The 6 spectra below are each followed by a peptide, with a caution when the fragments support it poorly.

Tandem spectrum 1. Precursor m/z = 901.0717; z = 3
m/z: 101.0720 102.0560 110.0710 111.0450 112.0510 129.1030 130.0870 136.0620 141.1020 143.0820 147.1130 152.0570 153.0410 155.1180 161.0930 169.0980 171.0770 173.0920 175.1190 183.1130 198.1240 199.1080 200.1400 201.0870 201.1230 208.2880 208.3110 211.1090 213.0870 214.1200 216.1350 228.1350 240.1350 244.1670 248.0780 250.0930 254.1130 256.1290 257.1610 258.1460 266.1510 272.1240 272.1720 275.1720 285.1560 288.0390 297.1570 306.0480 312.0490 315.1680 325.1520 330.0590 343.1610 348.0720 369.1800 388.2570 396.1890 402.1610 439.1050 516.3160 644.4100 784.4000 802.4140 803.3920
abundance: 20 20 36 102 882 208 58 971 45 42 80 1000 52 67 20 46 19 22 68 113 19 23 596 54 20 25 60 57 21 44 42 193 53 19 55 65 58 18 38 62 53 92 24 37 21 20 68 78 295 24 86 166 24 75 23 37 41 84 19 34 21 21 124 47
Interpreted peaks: 147.1130: y1 +K, 275.1720: y2 +Q, 388.2570: y3 +L, 516.3160: y4 +Q, 644.4100: y5 +K, 228.1350: b2 +NL, 315.1680: b3 +S, 803.3920: b8, 129.1030: y1-H2O, 130.0870: y1-NH3, 257.1610: y2-H2O, 258.1460: y2-NH3, 211.1090: b2-NH3, 297.1570: b3-H2O, 200.1400: a2, 101.0720: imm(Q), 102.0560: imm(E)
Sequence: NLSTGDSKS[Phospho]PVTSNNDDDEKQLQK as its M+1 isotope
Estimated probability: 55%
Alternative assignments: NLSTGDSKSPVTS[Phospho]NNDDDEKQLQK as its M+1 isotope - 15%; NLSTGDSKSPVT[Phospho]SNNDDDEKQLQK as its M+1 isotope - 10%
The fragments leave the site open.
Taxon: Neurospora crassa

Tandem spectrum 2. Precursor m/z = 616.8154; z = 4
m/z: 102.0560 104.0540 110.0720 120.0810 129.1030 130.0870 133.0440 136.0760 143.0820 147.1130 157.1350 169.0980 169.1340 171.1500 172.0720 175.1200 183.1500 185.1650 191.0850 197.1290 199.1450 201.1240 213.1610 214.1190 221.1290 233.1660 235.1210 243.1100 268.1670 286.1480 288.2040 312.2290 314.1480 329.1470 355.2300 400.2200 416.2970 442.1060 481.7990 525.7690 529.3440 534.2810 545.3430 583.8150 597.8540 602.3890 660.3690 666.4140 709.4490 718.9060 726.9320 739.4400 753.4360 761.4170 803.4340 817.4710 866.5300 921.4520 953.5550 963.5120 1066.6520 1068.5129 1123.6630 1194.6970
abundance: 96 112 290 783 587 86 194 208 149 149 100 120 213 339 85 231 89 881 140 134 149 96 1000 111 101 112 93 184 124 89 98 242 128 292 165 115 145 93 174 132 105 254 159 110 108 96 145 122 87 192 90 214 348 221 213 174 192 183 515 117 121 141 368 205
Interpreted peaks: 147.1130: y1 +K, 416.2970: y3 +LR, 545.3430: y4 +E, 660.3690: y5 +D, 761.4170: y6 +T, 921.4520: y7 +C[Carbamidomethyl], 1068.5129: y8 +F, 534.2810: b9²⁺, 583.8150: b10²⁺ +V, 129.1030: y1-H2O, 130.0870: y1-NH3, 525.7690: b9-NH3²⁺, 102.0560: imm(E), 110.0720: imm(H), 120.0810: imm(F), 133.0440: imm(C(cam))
Sequence: KVTFPHELDVVEFC[Carbamidomethyl]TDELRK as its M+2 isotope
Estimated probability: 90%
Formula: C110H172N28O34S | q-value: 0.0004 | Taxon: Neurospora crassa

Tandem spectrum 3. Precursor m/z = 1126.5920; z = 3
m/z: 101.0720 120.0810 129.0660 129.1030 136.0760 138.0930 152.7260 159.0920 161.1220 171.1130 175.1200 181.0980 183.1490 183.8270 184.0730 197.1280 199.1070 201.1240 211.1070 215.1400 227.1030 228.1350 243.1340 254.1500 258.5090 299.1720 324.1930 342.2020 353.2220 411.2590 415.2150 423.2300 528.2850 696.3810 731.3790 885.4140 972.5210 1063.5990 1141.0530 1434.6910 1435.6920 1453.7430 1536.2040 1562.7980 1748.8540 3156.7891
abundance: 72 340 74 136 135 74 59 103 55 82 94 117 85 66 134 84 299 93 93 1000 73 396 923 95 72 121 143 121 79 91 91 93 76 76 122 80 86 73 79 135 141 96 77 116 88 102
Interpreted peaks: 175.1200: y1 +R, 731.3790: y6, 972.5210: y8 +QL, 1434.6910: y12, 1562.7980: y13 +K, 1748.8540: y14 +W, 1453.7430: y25²⁺, 243.1340: b2 +EI, 342.2020: b3 +V, 415.2150: y3-NH3, 324.1930: b3-H2O, 215.1400: a2, 171.1130: internal LG, 181.0980: internal PT-H2O, 199.1070: internal PT, 201.1240: internal SI, 228.1350: internal VQ, 299.1720: internal QLG, 411.2590: internal PTIV, 120.0810: imm(F), 159.0920: imm(W), 1435.6920: y12+i
Sequence: EIVQPTIVESISFLAWKDEAFQLGLEWAR as its M+2 isotope
Estimated probability: 85%
Alternative assignments: EIVQ[Deamidated]PTIVESISFLAWKDEAFQLGLEWAR as its M+1 isotope - 5%
Deamidation and a 13C precursor both add about 1 Da.
Formula: C158H239N37O45 | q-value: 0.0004 | Taxon: Neurospora crassa

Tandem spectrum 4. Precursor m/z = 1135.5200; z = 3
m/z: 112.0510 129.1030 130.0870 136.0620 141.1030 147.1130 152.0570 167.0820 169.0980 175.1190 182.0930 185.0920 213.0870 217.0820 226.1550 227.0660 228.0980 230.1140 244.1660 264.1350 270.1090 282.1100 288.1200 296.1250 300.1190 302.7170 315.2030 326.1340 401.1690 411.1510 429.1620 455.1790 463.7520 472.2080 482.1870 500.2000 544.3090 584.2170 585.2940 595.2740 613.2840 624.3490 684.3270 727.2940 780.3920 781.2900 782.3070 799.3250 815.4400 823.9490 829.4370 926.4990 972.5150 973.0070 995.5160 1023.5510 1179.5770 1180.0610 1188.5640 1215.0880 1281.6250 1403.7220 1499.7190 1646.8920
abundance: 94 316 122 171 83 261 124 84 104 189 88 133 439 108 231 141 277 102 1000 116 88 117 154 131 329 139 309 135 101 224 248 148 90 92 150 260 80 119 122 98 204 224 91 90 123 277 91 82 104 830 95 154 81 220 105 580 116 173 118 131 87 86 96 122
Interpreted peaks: 147.1130: y1 +K, 244.1660: y2 +P, 315.2030: y3 +A, 544.3090: y5 +TQ, 829.4370: y8 +PTS, 926.4990: y9 +P, 463.7520: y9²⁺, 1023.5510: y10 +P, 1646.8920: y15, 823.9490: y15²⁺, 995.5160: y18²⁺ +EVD, 129.1030: y1-H2O, 130.0870: y1-NH3, 226.1550: y2-H2O, 815.4400: y15-NH3²⁺, 1188.5640: y22-H3PO4²⁺, 228.0980: b3-H2O, 727.2940: b8-H2O, 270.1090: internal SEA-H2O, 282.1100: internal PDS-H2O, 288.1200: internal SEA, 300.1190: internal PDS, 401.1690: internal STPD, 429.1620: internal PDSE, 500.2000: internal PDSEA, 613.2840: internal PDSEAL, 624.3490: internal PLRQE
Sequence: GSTPDSEALAS[Phospho]SDDEVDPLRQEPPPTSTQAPK as its M+2 isotope
Estimated probability: 35%
Alternative assignments: GSTPDSEALASS[Phospho]DDEVDPLRQEPPPTSTQAPK as its M+2 isotope - 30%; GST[Phospho]PDSEALASSDDEVDPLRQEPPPTSTQAPK as its M+2 isotope - 10%; GSTPDS[Phospho]EALASSDDEVDPLRQEPPPTSTQAPK as its M+2 isotope - 5%
The fragments leave the site open.
Taxon: Neurospora crassa

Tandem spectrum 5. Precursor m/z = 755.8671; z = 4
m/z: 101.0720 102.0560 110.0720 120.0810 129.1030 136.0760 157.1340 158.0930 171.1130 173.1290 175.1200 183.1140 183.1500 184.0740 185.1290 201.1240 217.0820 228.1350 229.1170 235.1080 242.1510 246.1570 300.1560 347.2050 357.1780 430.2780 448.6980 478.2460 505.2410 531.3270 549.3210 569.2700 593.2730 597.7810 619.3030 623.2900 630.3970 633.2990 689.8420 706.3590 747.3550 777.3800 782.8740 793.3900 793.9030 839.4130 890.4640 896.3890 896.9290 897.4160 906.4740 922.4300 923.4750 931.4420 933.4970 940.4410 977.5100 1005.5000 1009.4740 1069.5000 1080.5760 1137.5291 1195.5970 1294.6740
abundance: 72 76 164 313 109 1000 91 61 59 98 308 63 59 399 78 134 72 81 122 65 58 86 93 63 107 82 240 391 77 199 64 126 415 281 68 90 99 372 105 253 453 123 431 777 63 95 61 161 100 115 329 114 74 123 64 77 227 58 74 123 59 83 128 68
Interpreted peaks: 175.1200: y1 +R, 246.1570: y2 +A, 347.2050: y3 +T, 478.2460: y4 +M, 593.2730: y5 +D, 706.3590: y6 +I, 793.3900: y7 +S, 906.4740: y8 +L, 977.5100: y9 +A, 623.2900: b5, 896.3890: b8 +ASD, 448.6980: b8²⁺, 1009.4740: b9 +L, 505.2410: b9²⁺, 1137.5291: b10 +Q, 569.2700: b10²⁺, 597.7810: b11²⁺ +G, 633.2990: b12²⁺ +A, 689.8420: b13²⁺ +L, 747.3550: b14²⁺ +D, 782.8740: b15²⁺ +A, 839.4130: b16²⁺ +I, 896.9290: b17²⁺ +D, 940.4410: b18²⁺ +S, 158.0930: y1-NH3, 120.0810: b2-NH3²⁺, 931.4420: b18-H2O²⁺, 157.1340: internal AL-CO, 173.1290: internal LS-CO, 183.1140: internal LS-H2O, 185.1290: internal AL, 201.1240: internal LS, 229.1170: internal DL, 235.1080: internal YA, 242.1510: internal LQ, 300.1560: internal ALD, 357.1780: internal DLQ, 101.0720: imm(Q), 110.0720: imm(H), 136.0760: imm(Y)
Sequence: VRDHDASDLQGALDAIDSYALSIDMTAR as its M+1 isotope
Estimated probability: 99%
Formula: C126H203N37O47S | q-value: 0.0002 | Taxon: Neurospora crassa

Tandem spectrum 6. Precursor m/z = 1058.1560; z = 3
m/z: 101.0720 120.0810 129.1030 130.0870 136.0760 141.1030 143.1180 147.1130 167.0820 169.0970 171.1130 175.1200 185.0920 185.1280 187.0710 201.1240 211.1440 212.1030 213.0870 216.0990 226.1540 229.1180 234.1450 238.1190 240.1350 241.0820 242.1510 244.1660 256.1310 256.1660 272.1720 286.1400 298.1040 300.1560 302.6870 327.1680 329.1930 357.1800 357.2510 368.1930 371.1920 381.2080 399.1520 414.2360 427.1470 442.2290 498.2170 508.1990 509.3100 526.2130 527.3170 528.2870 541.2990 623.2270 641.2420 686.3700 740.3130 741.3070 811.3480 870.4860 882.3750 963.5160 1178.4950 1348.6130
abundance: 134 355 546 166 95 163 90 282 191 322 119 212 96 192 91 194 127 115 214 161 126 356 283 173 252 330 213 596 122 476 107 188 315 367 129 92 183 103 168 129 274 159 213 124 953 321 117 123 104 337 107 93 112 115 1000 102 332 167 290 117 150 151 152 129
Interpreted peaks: 147.1130: y1 +K, 234.1450: y2 +S, 381.2080: y3 +F, 528.2870: y4 +F, 185.1280: b2 +IA, 527.3170: b5 +IQT, 129.1030: y1-H2O, 130.0870: y1-NH3, 256.1310: y4-NH3²⁺, 740.3130: y6-H2O, 741.3070: y6-NH3, 509.3100: b5-H2O, 101.0720: imm(Q), 120.0810: imm(F)
Sequence: IAIQTLQNTNPSAAPAAQNNLS[Phospho]DDDFFSK as its M+1 isotope
Estimated probability: 55%

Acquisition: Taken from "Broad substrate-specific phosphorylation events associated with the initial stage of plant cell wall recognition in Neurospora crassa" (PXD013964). The biological source of the sample is Neurospora crassa. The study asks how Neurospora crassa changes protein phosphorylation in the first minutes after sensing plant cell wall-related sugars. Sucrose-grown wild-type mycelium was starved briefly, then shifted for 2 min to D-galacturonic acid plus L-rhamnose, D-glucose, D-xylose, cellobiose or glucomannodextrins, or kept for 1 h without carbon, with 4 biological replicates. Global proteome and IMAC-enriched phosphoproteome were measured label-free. Proteins were cut into peptides with trypsin. Spectra from Q Exactive.